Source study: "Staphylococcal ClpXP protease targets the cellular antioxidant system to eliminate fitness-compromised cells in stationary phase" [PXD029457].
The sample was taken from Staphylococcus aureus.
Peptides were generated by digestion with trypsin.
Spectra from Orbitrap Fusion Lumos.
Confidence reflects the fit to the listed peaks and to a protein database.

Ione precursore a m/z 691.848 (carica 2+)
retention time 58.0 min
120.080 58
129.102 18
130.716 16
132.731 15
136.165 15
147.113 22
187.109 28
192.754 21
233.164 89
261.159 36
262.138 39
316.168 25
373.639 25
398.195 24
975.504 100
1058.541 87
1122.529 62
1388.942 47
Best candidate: FLM(+15.99)TEQELLDK [0.90]
Formula: C61H99N13O21S
Calculated mass: 1381.6799 Da
Bond coverage: 4 of 10
Order taken from the database: F1-L2, T4-L9
Peaks accounted for: y8 (975.50) | a2 (233.16) | y9 (1122.53) | F immonium (120.08) | y2 (262.14) | b2 (261.16) | y1 (147.11) | y1-H2O (129.10)